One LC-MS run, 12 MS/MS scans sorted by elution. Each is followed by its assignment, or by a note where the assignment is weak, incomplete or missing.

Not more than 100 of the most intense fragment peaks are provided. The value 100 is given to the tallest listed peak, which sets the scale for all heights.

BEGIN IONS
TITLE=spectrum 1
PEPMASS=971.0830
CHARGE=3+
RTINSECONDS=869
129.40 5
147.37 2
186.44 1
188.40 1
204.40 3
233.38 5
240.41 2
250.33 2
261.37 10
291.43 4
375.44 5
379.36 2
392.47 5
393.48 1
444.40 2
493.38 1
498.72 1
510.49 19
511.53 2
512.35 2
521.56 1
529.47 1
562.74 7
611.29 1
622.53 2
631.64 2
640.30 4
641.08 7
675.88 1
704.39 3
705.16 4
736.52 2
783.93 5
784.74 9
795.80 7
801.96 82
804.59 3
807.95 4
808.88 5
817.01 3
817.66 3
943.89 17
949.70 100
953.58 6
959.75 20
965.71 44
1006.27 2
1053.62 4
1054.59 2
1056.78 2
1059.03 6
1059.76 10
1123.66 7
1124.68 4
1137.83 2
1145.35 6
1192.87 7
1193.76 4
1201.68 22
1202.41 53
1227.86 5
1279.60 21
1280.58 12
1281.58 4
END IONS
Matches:
  MENC[Dioxidation]LGDSRHEAEKPETSENTETSGK (prob. 85%)
Annotation: 204.40 (y2+) | 291.43 (y3+) | 392.47 (y4+) | 736.52 (y7+) | 1053.62 (y10+) | 1279.60 (y12+) | 804.59 (y15++) | 1145.35 (y21++) | 1201.68 (y22++) | 261.37 (b2+) | 510.49 (b4+) | 817.01 (b14++) | 129.40 (y1-H2O+) | 1192.87 (y22-H2O++) | 233.38 (a2+) | 393.48 (y4+ iso1) | 511.53 (b4+ iso1) | 1054.59 (y10+ iso1) | 1280.58 (y12+ iso1)

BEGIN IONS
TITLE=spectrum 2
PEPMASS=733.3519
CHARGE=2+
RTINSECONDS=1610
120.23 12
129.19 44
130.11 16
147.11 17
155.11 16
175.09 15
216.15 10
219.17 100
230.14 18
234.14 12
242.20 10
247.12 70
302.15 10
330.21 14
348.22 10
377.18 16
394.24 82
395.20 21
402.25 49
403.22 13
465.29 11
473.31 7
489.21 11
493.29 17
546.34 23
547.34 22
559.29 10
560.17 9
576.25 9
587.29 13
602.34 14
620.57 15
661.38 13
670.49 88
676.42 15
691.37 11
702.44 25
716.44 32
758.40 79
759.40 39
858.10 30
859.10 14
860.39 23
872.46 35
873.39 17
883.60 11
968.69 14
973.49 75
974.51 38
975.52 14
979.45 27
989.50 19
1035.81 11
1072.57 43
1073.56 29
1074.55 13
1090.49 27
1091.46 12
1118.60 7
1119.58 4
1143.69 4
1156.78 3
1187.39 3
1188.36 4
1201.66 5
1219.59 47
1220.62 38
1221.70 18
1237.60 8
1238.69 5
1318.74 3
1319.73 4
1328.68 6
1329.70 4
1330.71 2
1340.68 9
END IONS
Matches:
  M[Oxidation]VFVTNPDGSPASK (prob. 99%)
Annotation: 147.11 (y1+) | 234.14 (y2+) | 402.25 (y4+) | 489.21 (y5+) | 546.34 (y6+) | 661.38 (y7+) | 758.40 (y8+) | 872.46 (y9+) | 973.49 (y10+) | 1072.57 (y11+) | 1219.59 (y12+) | 1318.74 (y13+) | 247.12 (b2+) | 394.24 (b3+) | 493.29 (b4+) | 1319.73 (b13+) | 129.19 (y1-H2O+) | 216.15 (y2-H2O+) | 1201.66 (y12-H2O+) | 230.14 (b2-NH3+) | 576.25 (b5-H2O+) | 691.37 (b6-NH3+) | 1143.69 (b11-H2O+) | 219.17 (a2+) | 465.29 (a4+) | 120.23 (immonium F) | 395.20 (b3+ iso1) | 403.22 (y4+ iso1) | 759.40 (y8+ iso1) | 873.39 (y9+ iso1) | 974.51 (y10+ iso1) | 1073.56 (y11+ iso1) | 1220.62 (y12+ iso1)

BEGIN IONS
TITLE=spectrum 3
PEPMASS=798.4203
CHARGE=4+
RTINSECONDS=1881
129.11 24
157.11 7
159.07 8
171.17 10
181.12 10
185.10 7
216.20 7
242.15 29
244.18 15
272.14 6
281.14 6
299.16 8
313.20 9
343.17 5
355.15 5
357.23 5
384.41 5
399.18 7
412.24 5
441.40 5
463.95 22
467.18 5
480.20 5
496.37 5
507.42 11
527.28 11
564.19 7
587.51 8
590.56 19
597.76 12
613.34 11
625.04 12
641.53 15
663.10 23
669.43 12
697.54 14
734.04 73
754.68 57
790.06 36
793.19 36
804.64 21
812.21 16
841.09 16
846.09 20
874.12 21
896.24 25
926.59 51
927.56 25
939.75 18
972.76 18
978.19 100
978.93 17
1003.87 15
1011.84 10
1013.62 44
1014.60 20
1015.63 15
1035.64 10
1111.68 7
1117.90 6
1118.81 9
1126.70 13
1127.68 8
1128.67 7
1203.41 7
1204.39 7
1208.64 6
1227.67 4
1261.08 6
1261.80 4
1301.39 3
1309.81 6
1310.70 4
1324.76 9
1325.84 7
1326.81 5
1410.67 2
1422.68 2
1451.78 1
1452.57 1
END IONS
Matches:
  ASTPSQVN[Deamidated]GITGAKSPAPSNPTLSPSTPAKTPK (prob. 60%)
  ASTPSQVNGITGAKSPAPSN[Deamidated]PTLSPSTPAKTPK (prob. 25%)
  ASTPSQ[Deamidated]VNGITGAKSPAPSNPTLSPSTPAKTPK (prob. 10%)
Localization is not certain.
Annotation, taking the likeliest candidate: 244.18 (y2+) | 641.53 (y6+) | 926.59 (y9+) | 463.95 (y9++) | 1013.62 (y10+) | 507.42 (y10++) | 1126.70 (y11+) | 1227.67 (y12+) | 1324.76 (y13+) | 663.10 (y13++) | 812.21 (y16++) | 896.24 (y18++) | 597.76 (y18+++) | 939.75 (y19++) | 1003.87 (y20++) | 669.43 (y20+++) | 1203.41 (y25++) | 1261.08 (y26++) | 841.09 (y26+++) | 874.12 (y27+++) | 978.19 (y30+++) | 1011.84 (y31+++) | 159.07 (b2+) | 357.23 (b4+) | 129.11 (y1-H2O+) | 527.28 (y5-NH3+) | 1301.39 (y27-H2O++) | 242.15 (b3-H2O+) | 927.56 (y9+ iso1) | 1014.60 (y10+ iso1) | 1127.68 (y11+ iso1) | 1325.84 (y13+ iso1)

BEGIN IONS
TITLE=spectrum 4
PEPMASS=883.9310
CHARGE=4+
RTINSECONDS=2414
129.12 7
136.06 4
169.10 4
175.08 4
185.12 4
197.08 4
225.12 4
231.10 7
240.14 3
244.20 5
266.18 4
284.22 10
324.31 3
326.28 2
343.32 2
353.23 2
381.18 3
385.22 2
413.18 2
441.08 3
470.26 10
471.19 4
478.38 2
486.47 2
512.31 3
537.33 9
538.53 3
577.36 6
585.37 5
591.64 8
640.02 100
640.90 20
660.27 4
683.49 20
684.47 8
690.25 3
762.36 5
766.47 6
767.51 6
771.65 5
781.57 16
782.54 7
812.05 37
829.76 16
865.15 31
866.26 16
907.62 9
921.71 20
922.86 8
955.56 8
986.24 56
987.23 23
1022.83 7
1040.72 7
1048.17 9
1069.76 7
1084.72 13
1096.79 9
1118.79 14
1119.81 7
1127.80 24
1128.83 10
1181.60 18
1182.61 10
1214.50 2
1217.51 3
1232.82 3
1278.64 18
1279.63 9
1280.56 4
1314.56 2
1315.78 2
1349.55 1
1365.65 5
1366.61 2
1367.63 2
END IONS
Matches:
  RSPEPSKTSVLGSSEDAIEPVSPPEGMTEPGHAR as its M+1 isotope (prob. 99%)
Annotation: 175.08 (y1+) | 537.33 (y5+) | 767.51 (y7+) | 955.56 (y9+) | 478.38 (y9++) | 1181.60 (y11+) | 1278.64 (y12+) | 640.02 (y12++) | 1365.65 (y13+) | 683.49 (y13++) | 781.57 (y15++) | 244.20 (b2+) | 470.26 (b4+) | 284.22 (b5++) | 829.76 (b16++) | 865.15 (b17++) | 921.71 (b18++) | 986.24 (b19++) | 1127.80 (b22++) | 1118.79 (b22-H2O++) | 129.12 (a1+) | 591.64 (y11++ or b11++) | 471.19 (b4+ iso1) | 1279.63 (y12+ iso1) | 1366.61 (y13+ iso1)

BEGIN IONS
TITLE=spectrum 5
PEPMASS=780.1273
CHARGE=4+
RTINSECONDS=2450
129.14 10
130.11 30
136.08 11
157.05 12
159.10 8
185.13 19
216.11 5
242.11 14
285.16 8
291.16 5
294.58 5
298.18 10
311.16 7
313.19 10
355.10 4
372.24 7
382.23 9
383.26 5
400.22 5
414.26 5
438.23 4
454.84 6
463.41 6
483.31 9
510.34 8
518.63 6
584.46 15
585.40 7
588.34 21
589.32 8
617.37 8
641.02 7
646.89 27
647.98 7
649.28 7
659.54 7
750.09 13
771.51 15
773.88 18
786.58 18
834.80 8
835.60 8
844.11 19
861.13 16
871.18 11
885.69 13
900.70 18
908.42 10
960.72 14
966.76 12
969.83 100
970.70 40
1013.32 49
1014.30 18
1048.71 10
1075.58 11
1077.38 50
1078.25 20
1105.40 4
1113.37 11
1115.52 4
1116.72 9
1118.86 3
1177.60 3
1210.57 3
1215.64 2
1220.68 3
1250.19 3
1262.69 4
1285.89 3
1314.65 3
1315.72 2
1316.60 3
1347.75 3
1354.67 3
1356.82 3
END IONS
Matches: no confident match

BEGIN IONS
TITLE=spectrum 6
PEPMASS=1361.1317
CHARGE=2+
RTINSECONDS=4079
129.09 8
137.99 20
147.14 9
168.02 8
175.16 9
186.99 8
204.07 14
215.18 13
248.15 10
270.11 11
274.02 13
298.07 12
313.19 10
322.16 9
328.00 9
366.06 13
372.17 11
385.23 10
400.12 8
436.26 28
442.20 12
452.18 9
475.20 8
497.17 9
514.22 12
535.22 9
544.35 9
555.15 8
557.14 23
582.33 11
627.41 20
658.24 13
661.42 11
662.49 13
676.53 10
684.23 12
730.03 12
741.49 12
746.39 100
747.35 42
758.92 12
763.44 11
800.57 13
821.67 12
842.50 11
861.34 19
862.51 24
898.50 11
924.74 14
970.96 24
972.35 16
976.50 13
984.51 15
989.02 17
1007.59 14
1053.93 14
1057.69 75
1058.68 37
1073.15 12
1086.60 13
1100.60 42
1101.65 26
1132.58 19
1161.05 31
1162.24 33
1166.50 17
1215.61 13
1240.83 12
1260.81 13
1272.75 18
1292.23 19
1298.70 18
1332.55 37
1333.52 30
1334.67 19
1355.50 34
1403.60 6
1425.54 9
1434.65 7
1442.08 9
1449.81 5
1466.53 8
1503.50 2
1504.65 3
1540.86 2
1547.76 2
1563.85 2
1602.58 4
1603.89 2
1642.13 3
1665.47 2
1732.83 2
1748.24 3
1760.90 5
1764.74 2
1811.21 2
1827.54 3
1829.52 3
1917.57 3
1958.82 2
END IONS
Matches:
  AAQENLNTFGLQTPENMDPNVSDSK as its M+1 isotope (prob. 90%)
Annotation: 147.14 (y1+) | 436.26 (y4+) | 535.22 (y5+) | 746.39 (y7+) | 861.34 (y8+) | 1332.55 (y12+) | 1161.05 (y21++) | 400.12 (b4+) | 514.22 (b5+) | 627.41 (b6+) | 741.49 (b7+) | 842.50 (b8+) | 129.09 (y1-H2O+) | 497.17 (b5-NH3+) | 972.35 (b9-NH3+) | 372.17 (a4+) | 747.35 (y7+ iso1) | 1333.52 (y12+ iso1)

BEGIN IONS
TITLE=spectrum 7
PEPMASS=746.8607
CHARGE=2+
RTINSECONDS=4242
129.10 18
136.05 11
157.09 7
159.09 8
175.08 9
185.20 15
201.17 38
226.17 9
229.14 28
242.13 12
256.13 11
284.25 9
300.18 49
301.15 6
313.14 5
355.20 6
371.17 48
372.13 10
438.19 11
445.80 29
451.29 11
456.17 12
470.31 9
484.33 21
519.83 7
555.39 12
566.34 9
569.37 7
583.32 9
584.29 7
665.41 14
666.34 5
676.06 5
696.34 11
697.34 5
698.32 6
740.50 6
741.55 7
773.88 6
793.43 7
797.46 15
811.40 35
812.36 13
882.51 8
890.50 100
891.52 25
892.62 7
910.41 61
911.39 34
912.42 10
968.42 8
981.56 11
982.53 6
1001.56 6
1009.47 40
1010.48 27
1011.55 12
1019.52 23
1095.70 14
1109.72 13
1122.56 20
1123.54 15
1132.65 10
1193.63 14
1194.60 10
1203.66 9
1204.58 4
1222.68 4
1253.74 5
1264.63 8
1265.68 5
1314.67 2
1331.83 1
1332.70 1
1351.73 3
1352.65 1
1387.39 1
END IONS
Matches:
  DIAALVVDNGSGMCK (prob. 99%)
Annotation: 438.19 (y4+) | 696.34 (y7+) | 811.40 (y8+) | 910.41 (y9+) | 1009.47 (y10+) | 1122.56 (y11+) | 1193.63 (y12+) | 1264.63 (y13+) | 229.14 (b2+) | 300.18 (b3+) | 371.17 (b4+) | 484.33 (b5+) | 583.32 (b6+) | 797.46 (b8+) | 968.42 (b10+) | 129.10 (y1-H2O+) | 793.43 (y8-H2O+) | 566.34 (b6-NH3+) | 201.17 (a2+) | 555.39 (a6+) | 372.13 (b4+ iso1) | 697.34 (y7+ iso1) | 812.36 (y8+ iso1) | 911.39 (y9+ iso1) | 1010.48 (y10+ iso1) | 1123.54 (y11+ iso1) | 1194.60 (y12+ iso1) | 1265.68 (y13+ iso1)

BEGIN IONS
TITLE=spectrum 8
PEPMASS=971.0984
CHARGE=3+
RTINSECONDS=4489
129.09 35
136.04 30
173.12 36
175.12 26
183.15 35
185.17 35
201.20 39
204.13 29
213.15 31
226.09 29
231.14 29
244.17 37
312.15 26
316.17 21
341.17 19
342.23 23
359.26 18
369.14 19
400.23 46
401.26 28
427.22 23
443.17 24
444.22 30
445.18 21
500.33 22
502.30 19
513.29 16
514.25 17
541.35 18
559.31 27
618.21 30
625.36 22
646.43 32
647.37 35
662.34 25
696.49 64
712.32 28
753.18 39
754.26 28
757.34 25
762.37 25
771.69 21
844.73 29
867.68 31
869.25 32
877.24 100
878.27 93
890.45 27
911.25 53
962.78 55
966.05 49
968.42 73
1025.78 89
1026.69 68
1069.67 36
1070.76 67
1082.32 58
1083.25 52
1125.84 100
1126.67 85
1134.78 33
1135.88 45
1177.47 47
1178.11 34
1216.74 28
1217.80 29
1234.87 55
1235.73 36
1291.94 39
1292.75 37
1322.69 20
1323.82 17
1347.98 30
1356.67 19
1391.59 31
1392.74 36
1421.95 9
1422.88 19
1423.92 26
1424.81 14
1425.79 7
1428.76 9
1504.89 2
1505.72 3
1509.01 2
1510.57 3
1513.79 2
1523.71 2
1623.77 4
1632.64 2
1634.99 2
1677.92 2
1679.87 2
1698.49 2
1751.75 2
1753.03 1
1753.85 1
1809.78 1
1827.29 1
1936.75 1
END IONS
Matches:
  LSENNCSLDDWEIGAGHLSSSAFN[Deamidated]SEK (prob. 75%)
Annotation: 625.36 (y5+) | 696.49 (y6+) | 1070.76 (y10+) | 1392.74 (y14+) | 1505.72 (y15+) | 1634.99 (y16+) | 911.25 (y17++) | 968.42 (y18++) | 646.43 (y18+++) | 1177.47 (y22++) | 1234.87 (y23++) | 1291.94 (y24++) | 201.20 (b2+) | 444.22 (b4+) | 1217.80 (b23++) | 312.15 (b3-H2O+) | 427.22 (b4-NH3+) | 541.35 (b5-NH3+) | 173.12 (a2+)

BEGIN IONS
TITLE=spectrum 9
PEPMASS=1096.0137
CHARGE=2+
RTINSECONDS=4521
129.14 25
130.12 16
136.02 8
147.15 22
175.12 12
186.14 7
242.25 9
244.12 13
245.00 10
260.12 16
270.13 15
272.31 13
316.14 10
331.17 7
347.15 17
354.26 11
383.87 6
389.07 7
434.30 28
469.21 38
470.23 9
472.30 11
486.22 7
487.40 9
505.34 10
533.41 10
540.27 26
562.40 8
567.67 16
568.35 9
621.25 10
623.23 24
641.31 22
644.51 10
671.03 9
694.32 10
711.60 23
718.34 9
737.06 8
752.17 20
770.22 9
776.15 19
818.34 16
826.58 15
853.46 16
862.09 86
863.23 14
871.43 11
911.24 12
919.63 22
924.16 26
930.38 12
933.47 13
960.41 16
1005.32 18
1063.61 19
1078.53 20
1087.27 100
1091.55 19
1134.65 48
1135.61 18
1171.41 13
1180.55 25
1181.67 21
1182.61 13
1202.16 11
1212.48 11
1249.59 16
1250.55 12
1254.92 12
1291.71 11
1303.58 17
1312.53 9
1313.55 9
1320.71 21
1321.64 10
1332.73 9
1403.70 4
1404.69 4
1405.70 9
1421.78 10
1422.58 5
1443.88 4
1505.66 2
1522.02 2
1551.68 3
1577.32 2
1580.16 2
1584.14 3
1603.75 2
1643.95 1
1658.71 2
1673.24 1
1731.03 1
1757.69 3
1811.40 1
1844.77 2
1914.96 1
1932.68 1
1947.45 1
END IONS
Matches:
  ELE[Dehydrated]DATETADAMNREVSSLK (prob. 45%)
  E[Dehydrated]LEDATETADAMNREVSSLK (prob. 30%)
  ELED[Dehydrated]ATETADAMNREVSSLK (prob. 5%)
Localization is not certain.
Annotation, taking the likeliest candidate: 147.15 (y1+) | 260.12 (y2+) | 347.15 (y3+) | 434.30 (y4+) | 533.41 (y5+) | 1063.61 (y9+) | 1134.65 (y10+) | 1249.59 (y11+) | 1320.71 (y12+) | 1421.78 (y13+) | 711.60 (y13++) | 776.15 (y14++) | 826.58 (y15++) | 862.09 (y16++) | 919.63 (y17++) | 354.26 (b3+) | 469.21 (b4+) | 540.27 (b5+) | 641.31 (b6+) | 770.22 (b7+) | 871.43 (b8+) | 1658.71 (b15+) | 1757.69 (b16+) | 1844.77 (b17+) | 129.14 (y1-H2O+) | 242.25 (y2-H2O+) | 1403.70 (y13-H2O+) | 1404.69 (y13-NH3+) | 623.23 (b6-H2O+) | 853.46 (b8-H2O+) | 1087.27 (prec-H2O++) | 470.23 (b4+ iso1) | 1135.61 (y10+ iso1) | 1250.55 (y11+ iso1) | 1321.64 (y12+ iso1) | 1422.58 (y13+ iso1)

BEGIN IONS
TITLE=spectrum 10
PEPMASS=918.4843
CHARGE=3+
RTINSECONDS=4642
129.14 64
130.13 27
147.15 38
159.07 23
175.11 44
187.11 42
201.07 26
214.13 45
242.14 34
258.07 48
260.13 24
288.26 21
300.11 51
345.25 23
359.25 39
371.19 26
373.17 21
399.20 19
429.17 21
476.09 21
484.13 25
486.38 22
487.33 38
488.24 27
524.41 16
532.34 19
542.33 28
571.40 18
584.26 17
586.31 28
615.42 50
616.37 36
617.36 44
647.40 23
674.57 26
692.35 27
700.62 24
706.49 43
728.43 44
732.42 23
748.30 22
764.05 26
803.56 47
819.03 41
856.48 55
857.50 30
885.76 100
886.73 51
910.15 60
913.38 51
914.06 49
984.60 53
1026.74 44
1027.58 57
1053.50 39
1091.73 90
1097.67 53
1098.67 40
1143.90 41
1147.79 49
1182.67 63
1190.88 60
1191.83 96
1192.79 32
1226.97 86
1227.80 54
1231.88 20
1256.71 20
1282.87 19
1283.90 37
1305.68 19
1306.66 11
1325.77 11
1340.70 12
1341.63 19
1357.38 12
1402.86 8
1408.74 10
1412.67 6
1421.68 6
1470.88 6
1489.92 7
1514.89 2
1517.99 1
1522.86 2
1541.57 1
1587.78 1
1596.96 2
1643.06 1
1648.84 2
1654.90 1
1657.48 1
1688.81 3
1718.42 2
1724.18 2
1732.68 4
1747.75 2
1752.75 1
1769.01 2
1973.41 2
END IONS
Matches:
  GELASLELQ[Deamidated]RGDAEGQLQQLQQALR as its M+1 isotope (prob. 70%)
  GELASLELQRGDAEGQLQQLQQALR as its M+2 isotope (prob. 20%)
The 1 Da shift has two readings: isotope or deamidation.
Annotation, taking the likeliest candidate: 175.11 (y1+) | 288.26 (y2+) | 359.25 (y3+) | 487.33 (y4+) | 615.42 (y5+) | 728.43 (y6+) | 856.48 (y7+) | 984.60 (y8+) | 1097.67 (y9+) | 1282.87 (y11+) | 706.49 (y12++) | 1654.90 (y15+) | 647.40 (y17+++) | 1091.73 (y19++) | 1191.83 (y21++) | 1226.97 (y22++) | 1283.90 (y23++) | 187.11 (b2+) | 300.11 (b3+) | 371.19 (b4+) | 571.40 (b6+) | 1341.63 (b13+) | 1470.88 (b14+) | 159.07 (a2+) | 857.50 (y7+ iso1)

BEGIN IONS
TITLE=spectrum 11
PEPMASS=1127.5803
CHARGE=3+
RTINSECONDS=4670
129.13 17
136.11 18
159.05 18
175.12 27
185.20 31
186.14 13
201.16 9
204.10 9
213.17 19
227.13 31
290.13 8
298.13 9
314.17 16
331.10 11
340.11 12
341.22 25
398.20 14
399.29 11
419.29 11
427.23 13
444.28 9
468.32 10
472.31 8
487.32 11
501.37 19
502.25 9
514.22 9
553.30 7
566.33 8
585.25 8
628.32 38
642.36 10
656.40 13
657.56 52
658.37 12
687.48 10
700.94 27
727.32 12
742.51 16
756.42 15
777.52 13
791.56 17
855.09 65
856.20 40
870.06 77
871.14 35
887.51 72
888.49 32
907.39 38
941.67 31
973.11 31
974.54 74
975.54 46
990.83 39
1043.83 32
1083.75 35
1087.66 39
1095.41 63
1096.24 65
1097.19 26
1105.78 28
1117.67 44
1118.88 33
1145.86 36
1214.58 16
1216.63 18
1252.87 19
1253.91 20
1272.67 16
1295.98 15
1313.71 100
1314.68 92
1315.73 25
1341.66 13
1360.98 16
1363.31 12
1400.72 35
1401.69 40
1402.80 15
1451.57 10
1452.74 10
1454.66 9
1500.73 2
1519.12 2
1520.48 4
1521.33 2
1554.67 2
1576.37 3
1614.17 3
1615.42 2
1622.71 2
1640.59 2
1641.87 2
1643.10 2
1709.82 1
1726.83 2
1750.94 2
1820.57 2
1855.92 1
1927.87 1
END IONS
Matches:
  LVQGPDSTGILKAEDLENVSPEISPSSDNIVR as its M+1 isotope (prob. 85%)
Annotation: 175.12 (y1+) | 501.37 (y4+) | 887.51 (y8+) | 444.28 (y8++) | 974.54 (y9+) | 1087.66 (y10+) | 1216.63 (y11+) | 1313.71 (y12+) | 657.56 (y12++) | 1400.72 (y13+) | 700.94 (y13++) | 1855.92 (y17+) | 1520.48 (y29++) | 213.17 (b2+) | 341.22 (b3+) | 398.20 (b4+) | 990.83 (b19++) | 1295.98 (b25++) | 185.20 (a2+) | 888.49 (y8+ iso1) | 975.54 (y9+ iso1) | 1314.68 (y12+ iso1)

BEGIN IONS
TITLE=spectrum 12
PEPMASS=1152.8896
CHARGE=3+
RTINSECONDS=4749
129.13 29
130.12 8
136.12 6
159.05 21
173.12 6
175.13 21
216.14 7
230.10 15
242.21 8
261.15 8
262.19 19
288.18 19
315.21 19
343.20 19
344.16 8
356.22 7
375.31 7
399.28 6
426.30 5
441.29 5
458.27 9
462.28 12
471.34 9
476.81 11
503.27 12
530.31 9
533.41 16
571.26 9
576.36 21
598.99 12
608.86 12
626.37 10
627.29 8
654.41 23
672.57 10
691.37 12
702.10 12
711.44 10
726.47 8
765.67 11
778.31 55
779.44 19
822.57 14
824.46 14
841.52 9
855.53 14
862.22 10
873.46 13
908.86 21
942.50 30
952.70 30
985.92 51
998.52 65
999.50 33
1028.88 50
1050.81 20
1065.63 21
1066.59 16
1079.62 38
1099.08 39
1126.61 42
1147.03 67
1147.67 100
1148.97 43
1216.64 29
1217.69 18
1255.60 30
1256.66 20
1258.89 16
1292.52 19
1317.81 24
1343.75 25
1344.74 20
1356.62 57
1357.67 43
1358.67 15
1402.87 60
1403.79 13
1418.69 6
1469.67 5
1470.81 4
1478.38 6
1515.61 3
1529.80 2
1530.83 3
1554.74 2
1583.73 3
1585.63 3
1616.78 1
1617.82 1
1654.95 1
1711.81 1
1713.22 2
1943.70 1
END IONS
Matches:
  TAGLKPETGPLMFWSQQNITEQGYSDNSLSR as its M+1 isotope (prob. 90%)
  TAGLKPETGPLMFWSQ[Deamidated]QNITEQGYSDNSLSR (prob. 5%)
The 1 Da shift has two readings: isotope or deamidation.
Annotation, taking the likeliest candidate: 175.13 (y1+) | 262.19 (y2+) | 375.31 (y3+) | 462.28 (y4+) | 576.36 (y5+) | 691.37 (y6+) | 778.31 (y7+) | 998.52 (y9+) | 1126.61 (y10+) | 1255.60 (y11+) | 1356.62 (y12+) | 1469.67 (y13+) | 1583.73 (y14+) | 1711.81 (y15+) | 173.12 (b2+) | 230.10 (b3+) | 343.20 (b4+) | 471.34 (b5+) | 855.53 (b9+) | 952.70 (b10+) | 476.81 (b10++) | 1065.63 (b11+) | 533.41 (b11++) | 598.99 (b12++) | 1343.75 (b13+) | 672.57 (b13++) | 1529.80 (b14+) | 765.67 (b14++) | 1616.78 (b15+) | 1050.81 (b19++) | 315.21 (a4+) | 136.12 (immonium Y) | 159.05 (immonium W) | 779.44 (y7+ iso1) | 999.50 (y9+ iso1) | 1066.59 (b11+ iso1) | 1256.66 (y11+ iso1) | 1344.74 (b13+ iso1) | 1357.67 (y12+ iso1) | 1470.81 (y13+ iso1) | 1617.82 (b15+ iso1)

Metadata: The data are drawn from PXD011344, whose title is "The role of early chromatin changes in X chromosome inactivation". Sample organism: Mus musculus. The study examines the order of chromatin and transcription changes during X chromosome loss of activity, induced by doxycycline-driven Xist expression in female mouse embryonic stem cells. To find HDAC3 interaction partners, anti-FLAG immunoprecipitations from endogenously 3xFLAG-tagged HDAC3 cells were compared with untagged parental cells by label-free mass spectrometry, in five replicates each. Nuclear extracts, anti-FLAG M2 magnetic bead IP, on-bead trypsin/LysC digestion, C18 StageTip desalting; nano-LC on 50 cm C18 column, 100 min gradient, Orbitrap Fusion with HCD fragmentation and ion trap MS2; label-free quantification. Recorded for this sample: strain: TX1072 female embryonic stem cell line or derived clone; material: embryonic stem cell nuclear extract; extract: anti-FLAG immunoprecipitation, on-bead digest. The digestion used trypsin. MS2 spectra: HCD, acquired on Orbitrap Fusion. The fragment scans are low resolution (about ±0.5 m/z).